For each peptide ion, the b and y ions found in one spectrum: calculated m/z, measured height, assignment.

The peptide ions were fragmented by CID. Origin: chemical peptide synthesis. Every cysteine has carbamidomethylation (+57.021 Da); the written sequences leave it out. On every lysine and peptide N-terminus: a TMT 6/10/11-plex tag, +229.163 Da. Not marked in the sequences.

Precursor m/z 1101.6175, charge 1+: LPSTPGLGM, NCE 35
  343.254 21 (b1)
  377.185 1 (y4)
  440.307 3 (b2)
  474.238 61 (y5)
  527.339 14 (b3)
  575.286 12 (y6)
  628.387 86 (b4)
  759.371 100 (y8)
  782.461 15 (b6)
  895.545 60 (b7)
  952.567 35 (b8)

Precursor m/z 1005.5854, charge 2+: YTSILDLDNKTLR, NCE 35
  393.234 8 (b1)
  488.293 2 (y6++)
  494.281 6 (b2)
  544.835 9 (y7++)
  581.313 13 (b3)
  602.348 2 (y8++)
  658.890 4 (y9++)
  694.397 20 (b4)
  715.432 2 (y10++)
  746.509 6 (y4)
  758.948 3 (y11++)
  807.481 20 (b5)
  809.472 6 (y12++)
  811.464 3 (b10++)
  860.552 99 (y5)
  861.988 18 (b11++)
  918.530 14 (b12++)
  922.508 100 (b6)
  975.578 49 (y6)
  1035.592 6 (b7)
  1088.662 89 (y7)
  1150.619 87 (b8)
  1203.689 20 (y8)
  1264.662 3 (b9)
  1316.774 23 (y9)
  1429.858 7 (y10)
  1516.890 13 (y11)
  1617.937 12 (y12)
  1621.920 2 (b10)
  1722.968 2 (b11)
  1836.052 6 (b12)

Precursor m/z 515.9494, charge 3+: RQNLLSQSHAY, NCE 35
  182.081 14 (y1)
  253.118 16 (y2)
  371.232 3 (b4++)
  390.177 8 (y3)
  403.196 3 (y7++)
  427.774 11 (b5++)
  471.290 5 (b6++)
  477.209 3 (y4)
  535.319 43 (b7++)
  578.835 97 (b8++)
  605.268 3 (y5)
  647.365 100 (b9++)
  682.883 19 (b10++)
  692.300 14 (y6)

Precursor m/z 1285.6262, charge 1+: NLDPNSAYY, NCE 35
  457.297 6 (b2)
  572.324 100 (b3)
  714.309 5 (y6)
  783.420 10 (b5)
  870.452 11 (b6)
  941.489 28 (b7)
  942.420 2 (y8)
  1104.552 52 (b8)

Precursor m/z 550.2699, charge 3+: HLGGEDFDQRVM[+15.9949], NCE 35
  166.053 2 (y1)
  211.115 2 (y3++)
  265.122 5 (y2)
  269.171 7 (b3++)
  297.682 7 (b4++)
  362.203 21 (b5++)
  367.229 17 (b1)
  406.192 12 (y6++)
  419.716 100 (b6++)
  421.223 14 (y3)
  463.705 7 (y7++)
  480.313 17 (b2)
  493.251 26 (b7++)
  528.227 38 (y8++)
  537.335 14 (b3)
  585.248 5 (y10++)
  594.356 5 (b4)
  614.793 12 (b9++)
  641.790 5 (y11++)
  664.308 40 (y5)
  692.844 19 (b10++)
  723.399 12 (b5)
  742.378 43 (b11++)
  811.377 19 (y6)
  838.426 12 (b6)
  926.404 10 (y7)

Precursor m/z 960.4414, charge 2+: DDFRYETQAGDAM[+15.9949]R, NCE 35
  345.197 10 (b1)
  393.191 26 (y3)
  460.224 40 (b2)
  565.240 1 (y5)
  607.292 3 (b3)
  636.277 1 (y6)
  657.299 4 (y11++)
  730.833 100 (y12++)
  763.394 9 (b4)
  764.336 20 (y7)
  788.346 81 (y13++)
  799.868 3 (b12++)
  865.383 23 (y8)
  873.386 7 (b13++)
  926.457 4 (b5)
  994.426 3 (y9)
  1055.500 24 (b6)
  1157.489 6 (y10)
  1284.606 3 (b8)
  1355.643 4 (b9)
  1412.664 1 (b10)
  1460.659 19 (y12)
  1527.691 96 (b11)
  1575.686 4 (y13)
  1598.728 1 (b12)
  1745.764 3 (b13)

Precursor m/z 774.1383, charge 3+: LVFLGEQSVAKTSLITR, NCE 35
  276.167 3 (y2)
  343.254 32 (b1)
  389.251 5 (y3)
  442.323 30 (b2)
  502.335 6 (y4)
  524.340 8 (y7++)
  559.858 17 (y8++)
  589.391 48 (b3)
  609.393 11 (y9++)
  652.909 13 (y10++)
  690.414 19 (y6)
  702.475 36 (b4)
  716.938 41 (y11++)
  759.497 48 (b5)
  781.459 5 (y12++)
  809.970 30 (y13++)
  816.000 30 (b11++)
  866.524 54 (b12++)
  888.539 35 (b6)
  910.040 17 (b13++)
  940.046 44 (y15++)
  966.582 21 (b14++)
  989.580 100 (y16++)
  1016.598 8 (b7)
  1023.124 25 (b15++)
  1047.672 13 (y7)
  1073.648 35 (b16++)
  1103.630 8 (b8)
  1118.709 21 (y8)
  1202.698 5 (b9)
  1217.778 3 (y9)
  1273.735 5 (b10)
  1304.810 6 (y10)
  1432.869 3 (y11)
  1618.932 3 (y13)

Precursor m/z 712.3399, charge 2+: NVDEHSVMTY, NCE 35
  283.129 5 (y2)
  344.213 4 (b1)
  412.709 8 (b5++)
  414.169 4 (y3)
  443.282 4 (b2)
  456.225 21 (b6++)
  491.203 2 (y8++)
  505.759 52 (b7++)
  513.238 9 (y4)
  540.737 1 (y9++)
  558.308 32 (b3)
  571.279 81 (b8++)
  600.270 7 (y5)
  621.803 100 (b9++)
  687.351 9 (b4)
  737.329 1 (y6)
  824.410 12 (b5)
  866.371 9 (y7)
  911.442 7 (b6)
  1010.510 14 (b7)
  1080.467 5 (y9)
  1141.551 3 (b8)

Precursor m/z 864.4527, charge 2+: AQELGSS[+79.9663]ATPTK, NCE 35
  376.276 2 (y1)
  558.308 3 (b3)
  574.376 7 (y3)
  671.393 2 (b4)
  675.424 2 (y4)
  728.414 2 (b5)
  746.461 3 (y5)
  815.446 100 (b6)
  1057.513 1 (y8)